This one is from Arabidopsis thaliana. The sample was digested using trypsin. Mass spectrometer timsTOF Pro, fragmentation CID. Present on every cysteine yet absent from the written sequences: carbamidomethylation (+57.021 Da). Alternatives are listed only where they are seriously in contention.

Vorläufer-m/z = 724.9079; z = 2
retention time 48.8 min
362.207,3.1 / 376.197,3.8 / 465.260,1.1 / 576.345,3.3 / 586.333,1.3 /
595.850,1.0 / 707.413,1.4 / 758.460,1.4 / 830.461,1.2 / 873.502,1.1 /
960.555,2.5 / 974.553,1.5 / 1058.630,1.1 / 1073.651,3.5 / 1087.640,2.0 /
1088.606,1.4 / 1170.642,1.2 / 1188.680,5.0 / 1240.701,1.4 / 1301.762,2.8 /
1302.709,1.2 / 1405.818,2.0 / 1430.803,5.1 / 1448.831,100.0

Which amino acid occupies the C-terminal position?
K = lysine.

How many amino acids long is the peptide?
It has 12 residues.

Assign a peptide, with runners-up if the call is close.
FLDIIRDTITNK
Posterior probability: 0.99

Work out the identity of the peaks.
| m/z | ion |
|---|---|
| 362.21 | y3 |
| 576.35 | y5 |
| 960.56 | y8 |
| 1073.65 | y9 |
| 1301.76 | y11 |
| 376.20 | b3 |
| 758.46 | b6 |
| 873.50 | b7 |
| 974.55 | b8 |
| 1087.64 | b9 |
| 1188.68 | b10 |
| 1302.71 | b11 |
| 830.46 | y7-NH3 |
| 1170.64 | b10-H2O |
| 586.33 | b10-NH3²⁺ |
| 1448.83 | precursor |